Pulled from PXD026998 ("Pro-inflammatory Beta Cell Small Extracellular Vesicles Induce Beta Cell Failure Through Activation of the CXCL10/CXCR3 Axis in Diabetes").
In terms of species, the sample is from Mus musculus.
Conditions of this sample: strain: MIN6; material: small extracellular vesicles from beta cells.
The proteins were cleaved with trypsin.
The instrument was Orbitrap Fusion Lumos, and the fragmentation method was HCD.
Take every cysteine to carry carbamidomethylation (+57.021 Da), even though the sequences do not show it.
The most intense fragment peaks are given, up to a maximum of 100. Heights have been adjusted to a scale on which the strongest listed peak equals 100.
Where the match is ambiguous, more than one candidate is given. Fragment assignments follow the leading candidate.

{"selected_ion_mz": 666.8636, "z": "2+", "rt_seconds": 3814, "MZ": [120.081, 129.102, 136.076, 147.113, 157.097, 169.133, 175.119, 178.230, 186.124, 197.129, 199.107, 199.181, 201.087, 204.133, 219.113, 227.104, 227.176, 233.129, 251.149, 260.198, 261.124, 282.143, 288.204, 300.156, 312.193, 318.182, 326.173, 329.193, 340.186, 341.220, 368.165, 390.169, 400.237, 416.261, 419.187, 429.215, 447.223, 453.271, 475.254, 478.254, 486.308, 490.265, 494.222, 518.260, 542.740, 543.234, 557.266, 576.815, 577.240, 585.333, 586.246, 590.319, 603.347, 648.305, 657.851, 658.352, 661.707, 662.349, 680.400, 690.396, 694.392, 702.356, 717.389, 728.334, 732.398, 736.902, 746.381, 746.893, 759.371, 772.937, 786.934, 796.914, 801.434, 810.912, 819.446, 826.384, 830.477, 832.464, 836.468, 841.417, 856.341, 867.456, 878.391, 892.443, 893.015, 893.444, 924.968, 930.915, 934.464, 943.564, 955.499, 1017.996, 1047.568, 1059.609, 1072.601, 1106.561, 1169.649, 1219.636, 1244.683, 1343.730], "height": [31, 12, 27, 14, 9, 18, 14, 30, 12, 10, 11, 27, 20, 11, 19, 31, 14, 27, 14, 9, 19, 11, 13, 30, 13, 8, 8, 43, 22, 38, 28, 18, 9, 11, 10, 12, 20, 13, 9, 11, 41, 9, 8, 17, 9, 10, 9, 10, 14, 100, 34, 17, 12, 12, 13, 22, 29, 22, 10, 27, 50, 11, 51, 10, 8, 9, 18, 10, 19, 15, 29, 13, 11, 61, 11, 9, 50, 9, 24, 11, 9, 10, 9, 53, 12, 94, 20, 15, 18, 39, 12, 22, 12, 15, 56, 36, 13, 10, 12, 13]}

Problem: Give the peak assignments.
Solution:
m/z 129.102: y1-H2O
m/z 136.076: imm(Y)
m/z 147.113: y1
m/z 233.129: a2
m/z 260.198: y2
m/z 261.124: b2
m/z 340.186: int PEL
m/z 341.220: int LLN
m/z 390.169: b3
m/z 453.271: int PELL
m/z 576.815: y10-NH3²⁺
m/z 585.333: y10²⁺
m/z 603.347: y5
m/z 657.851: precursor-H2O²⁺
m/z 658.352: precursor-NH3²⁺
m/z 717.389: y6
m/z 830.477: y7
m/z 943.564: y8
m/z 1072.601: y9
m/z 1169.649: y10

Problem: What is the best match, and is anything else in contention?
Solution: YPELLNTNQLK - 99%

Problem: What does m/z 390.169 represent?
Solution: The ion b3 gives the peak at m/z 390.169; it corresponds to the first 3 residues (YPE), charge 1+.

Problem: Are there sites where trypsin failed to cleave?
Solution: Missed sites: 0.

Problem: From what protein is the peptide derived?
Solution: Secretogranin-2 (Scg2, Q03517), residues 515 to 525.

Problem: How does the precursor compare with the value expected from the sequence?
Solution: The deviation from the calculated m/z of 666.8615 is +3.1 ppm.